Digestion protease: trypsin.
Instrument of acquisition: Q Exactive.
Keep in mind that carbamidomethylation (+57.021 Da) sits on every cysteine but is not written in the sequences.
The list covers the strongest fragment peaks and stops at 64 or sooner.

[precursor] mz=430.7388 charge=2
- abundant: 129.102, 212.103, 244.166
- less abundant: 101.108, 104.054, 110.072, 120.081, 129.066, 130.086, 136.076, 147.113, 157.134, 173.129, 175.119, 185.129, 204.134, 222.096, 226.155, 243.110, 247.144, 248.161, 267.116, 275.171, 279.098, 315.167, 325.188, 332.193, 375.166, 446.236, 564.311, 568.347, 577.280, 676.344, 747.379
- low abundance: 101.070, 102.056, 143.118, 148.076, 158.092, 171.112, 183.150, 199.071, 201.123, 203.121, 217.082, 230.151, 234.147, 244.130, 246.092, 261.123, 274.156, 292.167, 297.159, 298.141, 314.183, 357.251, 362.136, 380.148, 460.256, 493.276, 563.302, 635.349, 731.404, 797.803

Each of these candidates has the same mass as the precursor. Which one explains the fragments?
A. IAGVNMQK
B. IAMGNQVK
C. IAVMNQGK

Answer: C

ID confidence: very strong
Assigned peaks: 101.070 -> immonium Q, 101.108 -> immonium K, 104.054 -> immonium M, 129.102 -> y(1)-H2O, 130.086 -> y(1)-NH3, 147.113 -> y(1), 157.134 -> a(2), 185.129 -> b(2), 204.134 -> y(2), 314.183 -> y(3)-H2O, 315.167 -> y(3)-NH3, 332.193 -> y(3), 446.236 -> y(4), 577.280 -> y(5), 676.344 -> y(6), 747.379 -> y(7)